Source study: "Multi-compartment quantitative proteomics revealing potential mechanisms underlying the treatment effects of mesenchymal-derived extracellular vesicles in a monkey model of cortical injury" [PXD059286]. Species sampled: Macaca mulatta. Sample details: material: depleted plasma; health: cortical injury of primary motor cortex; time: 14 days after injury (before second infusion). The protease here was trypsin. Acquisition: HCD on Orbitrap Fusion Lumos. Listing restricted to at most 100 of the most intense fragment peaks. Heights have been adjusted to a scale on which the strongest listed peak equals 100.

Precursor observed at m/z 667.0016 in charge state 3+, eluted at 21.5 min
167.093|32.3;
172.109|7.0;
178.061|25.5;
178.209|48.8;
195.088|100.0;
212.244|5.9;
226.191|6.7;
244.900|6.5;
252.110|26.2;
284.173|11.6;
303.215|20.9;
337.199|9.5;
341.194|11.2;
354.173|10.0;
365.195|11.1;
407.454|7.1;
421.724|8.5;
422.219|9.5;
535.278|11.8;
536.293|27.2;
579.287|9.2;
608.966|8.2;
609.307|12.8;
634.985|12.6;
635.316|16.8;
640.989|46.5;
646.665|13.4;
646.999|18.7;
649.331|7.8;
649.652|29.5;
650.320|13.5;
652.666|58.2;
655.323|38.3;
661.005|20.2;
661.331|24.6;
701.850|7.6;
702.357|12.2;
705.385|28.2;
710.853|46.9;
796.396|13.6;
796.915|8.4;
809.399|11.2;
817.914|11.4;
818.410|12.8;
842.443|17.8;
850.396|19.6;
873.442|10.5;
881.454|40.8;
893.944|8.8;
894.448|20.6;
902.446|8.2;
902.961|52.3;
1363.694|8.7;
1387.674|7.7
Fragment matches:
- 284.17: y2
- 341.19: y3
- 535.28: y5
- 705.39: y7
- 842.44: y8
- 421.72: y8^2
- 1363.69: y12
- 710.85: y13^2
- 817.91: y15^2
- 902.96: y17^2
- 195.09: b2
- 252.11: b3
- 365.20: b4
- 422.22: b5
- 579.29: b11^2
- 809.40: y15-NH3^2
- 894.45: y17-NH3^2
- 167.09: a2
- 337.20: a4
- 661.01: p-H2O^3
- 661.33: p-NH3^3
- 818.41: y15^2 13C
Putative IDs:
- GHGLGR[+0.9840]GHQQQHGLGHGHK - moderate
- GHGLGRGHQ[+0.9840]QQHGLGHGHK - very weak
- GHGLGRGHQQ[+0.9840]QHGLGHGHK - very weak
- GHGLGRGHQQQ[+0.9840]HGLGHGHK - very weak
Protein match: Cystatin kininogen-type domain-containing protein (KNG1, G7MK69)
Position in protein: 458-476
Neutral mass: 1997.983 Da